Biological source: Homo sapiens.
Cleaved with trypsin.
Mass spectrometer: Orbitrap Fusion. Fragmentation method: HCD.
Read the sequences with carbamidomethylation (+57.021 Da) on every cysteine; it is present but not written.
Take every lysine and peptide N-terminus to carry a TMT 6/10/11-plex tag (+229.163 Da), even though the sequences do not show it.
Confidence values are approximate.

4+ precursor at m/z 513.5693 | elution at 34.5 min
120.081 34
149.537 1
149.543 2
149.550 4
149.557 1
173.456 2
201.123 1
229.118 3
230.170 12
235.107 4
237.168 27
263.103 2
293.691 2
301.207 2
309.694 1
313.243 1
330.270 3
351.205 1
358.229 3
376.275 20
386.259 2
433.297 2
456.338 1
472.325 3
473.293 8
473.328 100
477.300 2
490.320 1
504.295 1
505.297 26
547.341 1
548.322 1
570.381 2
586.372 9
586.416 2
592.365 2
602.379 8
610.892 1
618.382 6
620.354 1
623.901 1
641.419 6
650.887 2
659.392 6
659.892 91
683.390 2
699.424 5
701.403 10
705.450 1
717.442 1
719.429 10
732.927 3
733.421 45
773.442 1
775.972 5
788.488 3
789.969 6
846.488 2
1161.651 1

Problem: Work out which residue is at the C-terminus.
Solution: K, that is, lysine.

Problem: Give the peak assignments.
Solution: 376.275 y1+, 473.328 y2+, 237.168 y2++, 586.416 y3+, 717.442 y8++, 301.207 b1+, 358.229 b2+, 505.297 b3+, 618.382 b4+, 846.488 b6+, 602.379 b7++, 659.892 b8++, 789.969 b10++, 650.887 b8-H2O++, 477.300 a3+, 201.123 int(LD-CO), 229.118 int(LD), 235.107 int(DF-CO), 263.103 int(DF), 473.293 int(KD), 586.372 int(DLK), 701.403 int(DLKD), 120.081 immonium F, 230.170 tag ion

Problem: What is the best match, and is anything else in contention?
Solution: AGFLDLKDFLPK
Chance of being right: 99%
Also possible: none in contention